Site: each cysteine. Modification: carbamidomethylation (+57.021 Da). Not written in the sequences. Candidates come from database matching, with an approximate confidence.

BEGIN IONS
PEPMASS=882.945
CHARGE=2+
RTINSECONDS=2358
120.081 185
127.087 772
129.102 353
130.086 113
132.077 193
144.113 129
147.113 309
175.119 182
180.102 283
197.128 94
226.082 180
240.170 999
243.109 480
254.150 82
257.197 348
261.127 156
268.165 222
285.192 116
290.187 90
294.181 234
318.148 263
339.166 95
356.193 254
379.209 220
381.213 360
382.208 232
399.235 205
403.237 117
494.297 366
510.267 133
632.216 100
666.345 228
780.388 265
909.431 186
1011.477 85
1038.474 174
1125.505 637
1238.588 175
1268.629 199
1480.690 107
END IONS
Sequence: [Carbamyl]-KINQLSEENGDLSFK (0.99)
Modified residues: carbamylation on the N-terminus; Molecular formula: C75H121N21O28; Calculated mass: 1763.8690 Da; Protein match: Nuclear mitotic apparatus protein 1 (NUMA1, Q14980); Protein's organism: Homo sapiens; Precursor neutral mass: 1763.875 Da
Fragment assignments: 120.081 -> imm F, 129.102 -> y1-H2O, 130.086 -> y1-NH3, 144.113 -> a1, 147.113 -> y1, 243.109 -> NQ internal, 257.197 -> a2, 268.165 -> b2-NH3, 285.192 -> b2, 294.181 -> y2, 356.193 -> INQ internal, 381.213 -> y3, 382.208 -> b3-NH3, 399.235 -> b3, 494.297 -> y4, 510.267 -> b4-NH3, 666.345 -> y6, 780.388 -> y7, 909.431 -> y8, 1038.474 -> y9, 1125.505 -> y10, 1238.588 -> y11, 1480.690 -> y13

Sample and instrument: The sample material stems from Homo sapiens. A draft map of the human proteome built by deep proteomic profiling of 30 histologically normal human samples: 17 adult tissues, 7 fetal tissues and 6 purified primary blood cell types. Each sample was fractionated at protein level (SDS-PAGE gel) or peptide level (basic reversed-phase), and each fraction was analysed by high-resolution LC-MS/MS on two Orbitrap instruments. Sample details: clinical group: histologically normal; time: adult; material: CD4+ T cells; extract: SDS-PAGE gel protein fractionation; method: gel fractionation, LTQ Orbitrap Velos; fraction: 39. The protein sample was treated with trypsin for digestion. MS/MS fragmentation: HCD.